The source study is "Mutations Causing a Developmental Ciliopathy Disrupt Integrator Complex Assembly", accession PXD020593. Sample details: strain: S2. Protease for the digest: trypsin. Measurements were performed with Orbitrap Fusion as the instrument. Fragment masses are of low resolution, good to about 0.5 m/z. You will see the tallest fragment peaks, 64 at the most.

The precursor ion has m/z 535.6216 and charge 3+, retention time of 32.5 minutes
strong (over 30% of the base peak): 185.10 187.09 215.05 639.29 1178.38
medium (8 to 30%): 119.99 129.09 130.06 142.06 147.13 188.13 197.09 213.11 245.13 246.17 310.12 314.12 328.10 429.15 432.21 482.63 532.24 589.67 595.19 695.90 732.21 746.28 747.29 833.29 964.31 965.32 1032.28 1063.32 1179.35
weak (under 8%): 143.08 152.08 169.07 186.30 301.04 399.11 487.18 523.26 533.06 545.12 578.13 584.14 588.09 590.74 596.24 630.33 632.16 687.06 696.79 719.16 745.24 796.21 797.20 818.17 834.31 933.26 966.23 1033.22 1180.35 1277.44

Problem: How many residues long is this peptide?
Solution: It contains 13 residues.

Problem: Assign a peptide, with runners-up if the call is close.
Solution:
#1 ITLVDVMTHYWVK | high

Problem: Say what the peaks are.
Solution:
187.09	a2
215.05	b2
639.29	y10++
1178.38	y9
964.31	y7
833.29	y6
589.67	y9++
695.90	y11++
147.13	y1
328.10	b3
746.28	y12++
532.24	y8++
595.19	y4
130.06	y1-NH3
1179.35	y9 M+1
197.09	b2-H2O
432.21	y3
732.21	y5
482.63	y7++
965.32	y7 M+1
246.17	y2
129.09	y1-H2O
1063.32	y8
310.12	b3-H2O
834.31	y6 M+1
1277.44	y10
523.26	y8-H2O++
630.33	y10-H2O++
596.24	y4 M+1

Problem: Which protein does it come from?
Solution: Aurora kinase B (aurB, Q9VKN7, Drosophila melanogaster), residues 294 to 306.

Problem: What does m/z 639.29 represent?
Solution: mz=639.29; ion=y10++; description=the last 10 residues (VDVMTHYWVK), charge 2+

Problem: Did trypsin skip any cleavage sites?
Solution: It has none.

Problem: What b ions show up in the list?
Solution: b2 and b3.